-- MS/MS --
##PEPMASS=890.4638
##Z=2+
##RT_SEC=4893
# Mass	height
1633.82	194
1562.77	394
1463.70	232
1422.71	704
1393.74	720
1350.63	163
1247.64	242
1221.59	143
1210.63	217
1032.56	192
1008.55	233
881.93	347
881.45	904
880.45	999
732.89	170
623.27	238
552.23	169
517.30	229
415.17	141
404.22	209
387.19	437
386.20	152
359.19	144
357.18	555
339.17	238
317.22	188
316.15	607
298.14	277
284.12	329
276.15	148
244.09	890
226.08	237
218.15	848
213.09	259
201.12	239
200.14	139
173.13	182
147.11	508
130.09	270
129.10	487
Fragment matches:
y1-H2O 129.10
y1-NH3 130.09
y1 147.11
a2 173.13
y2-H2O 200.14
b2 201.12
y2 218.15
int. DAP 284.12
b3-H2O 298.14
b3 316.15
y3 317.22
a4 359.19
b4 387.19
y13^2 732.89
y9 1032.56
b11 1221.59
b12 1350.63
y12 1393.74
b13 1463.70
b14 1562.77
b15 1633.82
Sequences that fit:
#1 VTDAPTYTTRDELVAK: very high, 99%
PTMs: none; Elemental formula: C77H126N20O28; Calculated mass: 1778.9050 Da; Mass error: +4.5 ppm; Matched intensity: 49%; Order not shown by the fragments: V1-T2, P5-Y7, T8-D11

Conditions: Sample species: Homo sapiens. Conditions of this sample: strain: HEK293T; material: cells; method: Q Exactive, data-dependent MS/MS. The peptides result from digestion with trypsin. Fragmentation was done with HCD.